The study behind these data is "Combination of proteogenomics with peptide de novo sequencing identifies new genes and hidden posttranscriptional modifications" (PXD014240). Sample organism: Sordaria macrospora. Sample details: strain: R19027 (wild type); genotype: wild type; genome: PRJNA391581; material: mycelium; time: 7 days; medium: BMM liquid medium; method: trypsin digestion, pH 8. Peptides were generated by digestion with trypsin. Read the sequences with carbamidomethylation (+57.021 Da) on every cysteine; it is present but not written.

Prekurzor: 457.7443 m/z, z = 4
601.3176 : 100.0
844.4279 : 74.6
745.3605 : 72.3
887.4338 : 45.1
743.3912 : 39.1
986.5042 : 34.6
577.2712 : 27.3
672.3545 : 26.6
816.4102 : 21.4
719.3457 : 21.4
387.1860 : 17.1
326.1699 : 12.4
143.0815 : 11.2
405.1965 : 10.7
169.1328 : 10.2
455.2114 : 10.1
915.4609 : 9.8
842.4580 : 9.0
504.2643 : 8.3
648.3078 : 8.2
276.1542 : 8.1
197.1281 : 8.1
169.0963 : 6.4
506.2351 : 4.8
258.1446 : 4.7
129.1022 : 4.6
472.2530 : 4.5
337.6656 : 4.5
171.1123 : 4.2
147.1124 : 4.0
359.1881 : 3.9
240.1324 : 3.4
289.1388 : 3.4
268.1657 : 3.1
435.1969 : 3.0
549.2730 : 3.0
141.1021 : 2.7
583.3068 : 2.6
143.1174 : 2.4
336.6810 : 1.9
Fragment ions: 129.1022: y1-H2O | 141.1021: int(AP-CO) | 143.0815: b2 | 143.1174: int(AV-CO) | 147.1124: y1 | 169.0963: int(AP) | 169.1328: int(PV-CO) | 171.1123: int(AV) | 197.1281: int(PV) | 240.1324: b3 | 258.1446: y2-H2O | 268.1657: int(PAV) | 276.1542: y2 | 289.1388: b6^2 | 326.1699: int(PVE) | 336.6810: y6^2 | 387.1860: y3-H2O | 405.1965: y3 | 435.1969: int(PAEH) | 455.2114: int(PVEE) | 504.2643: y4 | 506.2351: int(PAEHA) | 549.2730: a6 | 577.2712: b6 | 583.3068: y5-H2O | 601.3176: y5 | 648.3078: b7 | 672.3545: y6 | 719.3457: b8 | 743.3912: y7 | 842.4580: y8 | 887.4338: b10 | 986.5042: b11
Candidate sequences:
1. AAPAEHAAPAVVAAPVEEK (confidence 99%)
Precursor error: -2.5 ppm; Bond coverage: 14 of 18; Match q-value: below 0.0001; Taxon: Sordaria macrospora; Stretches of unproven order: A4-H6, P9-A10